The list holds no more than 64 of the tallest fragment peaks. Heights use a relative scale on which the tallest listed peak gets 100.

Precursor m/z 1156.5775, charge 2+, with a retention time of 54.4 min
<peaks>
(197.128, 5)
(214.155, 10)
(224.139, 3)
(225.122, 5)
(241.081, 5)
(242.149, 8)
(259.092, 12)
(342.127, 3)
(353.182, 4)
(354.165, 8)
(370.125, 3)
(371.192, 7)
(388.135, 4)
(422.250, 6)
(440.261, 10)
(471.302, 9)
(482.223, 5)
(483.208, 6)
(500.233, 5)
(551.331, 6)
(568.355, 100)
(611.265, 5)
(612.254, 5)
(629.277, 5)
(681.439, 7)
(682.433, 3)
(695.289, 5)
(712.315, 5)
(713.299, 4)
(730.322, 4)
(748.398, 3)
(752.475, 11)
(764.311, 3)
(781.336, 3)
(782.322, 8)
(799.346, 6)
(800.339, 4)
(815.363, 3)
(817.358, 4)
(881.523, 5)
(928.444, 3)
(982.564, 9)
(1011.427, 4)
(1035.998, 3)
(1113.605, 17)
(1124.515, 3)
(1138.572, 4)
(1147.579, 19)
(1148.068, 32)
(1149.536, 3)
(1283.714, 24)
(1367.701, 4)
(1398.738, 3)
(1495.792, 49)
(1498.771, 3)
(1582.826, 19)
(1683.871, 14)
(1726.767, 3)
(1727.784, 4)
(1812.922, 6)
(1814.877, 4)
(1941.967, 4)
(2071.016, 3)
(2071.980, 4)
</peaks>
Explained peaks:
  471.30 y(4)+
  568.36 y(5)+
  681.44 y(6)+
  752.48 y(7)+
  881.52 y(8)+
  982.56 y(9)+
  1113.61 y(10)+
  1283.71 y(12)+
  1398.74 y(13)+
  1495.79 y(14)+
  748.40 y(14)++
  1582.83 y(15)+
  1683.87 y(16)+
  1812.92 y(17)+
  1941.97 y(18)+
  2071.02 y(19)+
  1036.00 y(19)++
  242.15 b(2)+
  371.19 b(3)+
  500.23 b(4)+
  629.28 b(5)+
  730.32 b(6)+
  817.36 b(7)+
  551.33 y(5)-NH3+
  224.14 b(2)-H2O+
  225.12 b(2)-NH3+
  353.18 b(3)-H2O+
  354.17 b(3)-NH3+
  482.22 b(4)-H2O+
  483.21 b(4)-NH3+
  611.27 b(5)-H2O+
  612.25 b(5)-NH3+
  712.32 b(6)-H2O+
  713.30 b(6)-NH3+
  799.35 b(7)-H2O+
  1011.43 b(9)-H2O+
  1726.77 b(16)-H2O+
  214.16 a(2)+
  1147.58 parent-H2O++
  1148.07 parent-NH3++
  241.08 internal-EE-H2O
  259.09 internal-EE
  370.13 internal-EEE-H2O
  388.14 internal-EEE
  422.25 internal-PPAR
  1727.78 b(16)-H2O+ isotope
Best match: QLEEETSPDGIMTEALPPARK
Estimated probability: 99%
Theoretical neutral mass: 2311.1366 Da
Share of listed intensity explained: 87%
Backbone bonds with an ion: 15 of 20
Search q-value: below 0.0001
Source protein: NADH dehydrogenase [ubiquinone] 1 beta subcomplex subunit 9 (Ndufb9, B5DER0)
Taxon: Rattus norvegicus
Observed mass: 2311.140 Da
Order not shown by the fragments: Q1-L2, G10-I11, P18-K21

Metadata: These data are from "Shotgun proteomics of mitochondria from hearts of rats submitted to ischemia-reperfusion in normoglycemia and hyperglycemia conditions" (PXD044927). The material is from Rattus norvegicus. The sample: material: cardiac mitochondria; treatment: ex vivo ischemia-reperfusion; medium: hyperglycemic Krebs-Henseleit buffer. The protein sample was treated with trypsin for digestion. The mass spectrometer used for acquisition was Q Exactive HF.